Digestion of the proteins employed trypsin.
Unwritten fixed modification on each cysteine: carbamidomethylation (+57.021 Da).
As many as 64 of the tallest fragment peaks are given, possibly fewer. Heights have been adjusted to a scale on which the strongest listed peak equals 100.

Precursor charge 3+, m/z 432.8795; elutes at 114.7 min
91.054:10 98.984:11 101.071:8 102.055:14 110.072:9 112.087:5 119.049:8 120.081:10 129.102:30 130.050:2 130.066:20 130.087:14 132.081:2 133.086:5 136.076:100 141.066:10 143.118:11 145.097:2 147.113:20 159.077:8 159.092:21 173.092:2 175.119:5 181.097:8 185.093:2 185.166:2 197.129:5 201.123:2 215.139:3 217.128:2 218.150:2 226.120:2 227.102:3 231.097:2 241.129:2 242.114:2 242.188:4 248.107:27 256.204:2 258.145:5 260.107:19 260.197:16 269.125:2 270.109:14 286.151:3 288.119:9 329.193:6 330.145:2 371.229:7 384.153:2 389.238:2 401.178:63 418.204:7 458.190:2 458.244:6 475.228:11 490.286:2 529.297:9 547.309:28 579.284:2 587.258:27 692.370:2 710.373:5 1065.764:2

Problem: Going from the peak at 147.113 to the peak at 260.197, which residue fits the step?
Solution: Peak-to-peak difference 113.084; matches leucine or isoleucine (L/I), residue mass 113.084.

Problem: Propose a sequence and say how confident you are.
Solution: REDWYGTELK
Match confidence: 99%
Close rivals: none in contention

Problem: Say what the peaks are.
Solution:
102.055  immonium E
112.087  immonium R-17
129.102  y1-18
130.087  y1-17
136.076  immonium Y
141.066  GT-18 internal
147.113  y1
159.077  GT internal
159.092  immonium W
231.097  TE internal
242.188  y2-18
260.197  y2
269.125  b2-17
270.109  GTE-18 internal
286.151  b2
288.119  GTE internal
371.229  y3-18
384.153  b3-17
389.238  y3
401.178  b3
490.286  y4
529.297  y5-18
547.309  y5
587.258  b4
710.373  y6

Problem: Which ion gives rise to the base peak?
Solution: The annotation at m/z 136.076 is immonium Y, which stands for the immonium ion of tyrosine.

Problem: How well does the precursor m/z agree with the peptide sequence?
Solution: Theoretical m/z = 432.8788, thus error = +1.6 ppm.